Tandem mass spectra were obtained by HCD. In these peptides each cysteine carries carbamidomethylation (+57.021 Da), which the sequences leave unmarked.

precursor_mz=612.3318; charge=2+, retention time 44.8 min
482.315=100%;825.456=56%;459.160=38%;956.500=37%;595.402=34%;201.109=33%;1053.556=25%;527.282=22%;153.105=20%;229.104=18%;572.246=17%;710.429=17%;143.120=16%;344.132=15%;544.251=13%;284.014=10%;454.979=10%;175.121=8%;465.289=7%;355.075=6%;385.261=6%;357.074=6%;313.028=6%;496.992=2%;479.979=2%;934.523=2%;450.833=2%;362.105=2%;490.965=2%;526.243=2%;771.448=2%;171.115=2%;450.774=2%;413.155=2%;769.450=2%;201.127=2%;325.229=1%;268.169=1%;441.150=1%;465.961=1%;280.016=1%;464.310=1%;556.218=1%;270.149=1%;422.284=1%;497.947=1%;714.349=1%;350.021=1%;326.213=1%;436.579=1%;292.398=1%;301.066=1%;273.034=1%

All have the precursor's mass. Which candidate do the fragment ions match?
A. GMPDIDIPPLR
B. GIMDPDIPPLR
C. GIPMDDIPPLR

GIPMDDIPPLR, candidate C. b and y ions with a match: 5 for A, 8 for B and 11 for C.

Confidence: 0.99
Ions assigned: y1 at 175.12, y3 at 385.26, y4 at 482.32, y5 at 595.40, y6 at 710.43, y7 at 825.46, y8 at 956.50, y9 at 1053.56, y9^2 at 527.28, b2 at 171.12, b3 at 268.17, y4-NH3 at 465.29, b2-H2O at 153.11, a2 at 143.12, internal-PM-CO at 201.11, internal-PM at 229.10, internal-PMD at 344.13, internal-MDD at 362.11, internal-PMDD at 459.16, internal-PMDDI at 572.25